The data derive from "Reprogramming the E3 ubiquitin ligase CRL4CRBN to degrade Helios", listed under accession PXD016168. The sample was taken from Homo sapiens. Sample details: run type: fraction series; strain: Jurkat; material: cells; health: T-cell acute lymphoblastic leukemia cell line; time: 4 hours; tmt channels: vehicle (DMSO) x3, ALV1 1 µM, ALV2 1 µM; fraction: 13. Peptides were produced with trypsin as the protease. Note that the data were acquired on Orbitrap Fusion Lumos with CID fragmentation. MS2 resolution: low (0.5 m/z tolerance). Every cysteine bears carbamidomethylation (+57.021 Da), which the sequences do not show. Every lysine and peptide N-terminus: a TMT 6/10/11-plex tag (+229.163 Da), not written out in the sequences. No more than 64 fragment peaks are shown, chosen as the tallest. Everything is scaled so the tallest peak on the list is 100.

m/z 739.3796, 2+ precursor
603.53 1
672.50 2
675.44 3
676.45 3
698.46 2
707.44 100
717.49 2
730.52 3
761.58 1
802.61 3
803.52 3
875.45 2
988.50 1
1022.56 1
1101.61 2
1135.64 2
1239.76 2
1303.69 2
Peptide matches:
- M(ox)LLSAPSENDR | 0.90
Modifications: oxidation on M1
Backbone bonds with an ion: 3 of 10
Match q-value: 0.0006
Protein's organism: Homo sapiens
Neutral mass: 1476.745 Da
Order not fixed by the main ion series: M1-L3, S4-A5, P6-D10
Fragment ions: y_6 at 717.49 | y_8 at 875.45 | b_5 at 761.58 | b_10 at 1303.69 | b_4-H2O at 672.50 | p-H2O²⁺ at 730.52